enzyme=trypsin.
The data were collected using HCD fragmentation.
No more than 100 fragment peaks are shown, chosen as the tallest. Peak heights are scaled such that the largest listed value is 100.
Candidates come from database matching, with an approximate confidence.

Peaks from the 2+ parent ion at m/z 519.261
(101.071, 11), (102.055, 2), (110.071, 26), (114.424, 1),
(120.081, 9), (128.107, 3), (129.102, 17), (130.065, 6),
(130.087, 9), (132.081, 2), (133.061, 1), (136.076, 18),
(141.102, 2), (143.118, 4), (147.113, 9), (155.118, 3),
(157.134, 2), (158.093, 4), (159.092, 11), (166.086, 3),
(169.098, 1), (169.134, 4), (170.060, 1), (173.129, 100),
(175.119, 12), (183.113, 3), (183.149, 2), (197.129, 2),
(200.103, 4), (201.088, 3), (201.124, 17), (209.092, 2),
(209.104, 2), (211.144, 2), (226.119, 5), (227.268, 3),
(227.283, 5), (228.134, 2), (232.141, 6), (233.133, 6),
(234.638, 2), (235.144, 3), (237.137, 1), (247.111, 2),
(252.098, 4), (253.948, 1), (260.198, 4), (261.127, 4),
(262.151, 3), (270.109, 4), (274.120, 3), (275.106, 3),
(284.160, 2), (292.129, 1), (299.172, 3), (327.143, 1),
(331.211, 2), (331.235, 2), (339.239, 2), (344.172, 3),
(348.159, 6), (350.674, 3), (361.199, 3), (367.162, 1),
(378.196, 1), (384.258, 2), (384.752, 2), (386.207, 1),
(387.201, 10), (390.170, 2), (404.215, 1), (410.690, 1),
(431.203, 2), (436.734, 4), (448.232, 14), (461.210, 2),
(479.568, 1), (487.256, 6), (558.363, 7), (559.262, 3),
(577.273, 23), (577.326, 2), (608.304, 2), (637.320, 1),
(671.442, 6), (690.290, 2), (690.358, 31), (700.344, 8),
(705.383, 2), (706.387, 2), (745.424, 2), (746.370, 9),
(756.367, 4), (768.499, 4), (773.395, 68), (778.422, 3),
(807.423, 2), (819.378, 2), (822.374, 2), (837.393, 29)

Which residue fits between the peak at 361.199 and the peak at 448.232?
The separation is 87.033, consistent with serine (S) at residue mass 87.032.

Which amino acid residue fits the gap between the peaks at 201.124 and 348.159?
Subtraction gives 147.035, which matches the residue mass of methionine (M) with oxidation (147.035).

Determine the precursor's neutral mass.
The value is 1036.507 Da, the product of (m/z − 1.00728) and 2.

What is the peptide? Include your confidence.
TVM(ox)LESWR
Estimated confidence: very strong
Close rivals: none close

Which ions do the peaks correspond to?
102.055: imm. E
158.093: y_1-17
159.092: imm. W
173.129: a_2
175.119: y_1
183.113: b_2-18
201.124: b_2
233.133: internal-M(ox)L-28
247.111: internal-VM(ox)
261.127: internal-M(ox)L
274.120: internal-SW
284.160: b_3-64
344.172: y_2-17
348.159: b_3
361.199: y_2
390.170: internal-M(ox)LE
410.690: y_6-17^2+
431.203: y_3-17
448.232: y_3
487.256: precursor-64^2+
559.262: y_4-18
577.273: y_4
690.358: y_5
773.395: y_6-64
819.378: y_6-18
837.393: y_6

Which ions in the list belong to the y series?
y1, y2, y3, y4, y5 and y6.

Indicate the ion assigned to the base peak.
m/z 173.129, ion a_2, the first 2 residues (TV), charge 1+, minus CO.

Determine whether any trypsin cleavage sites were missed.
Missed sites: 0.

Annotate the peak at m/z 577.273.
m/z 577.273 is y_4: the last 4 residues (ESWR), charge 1+.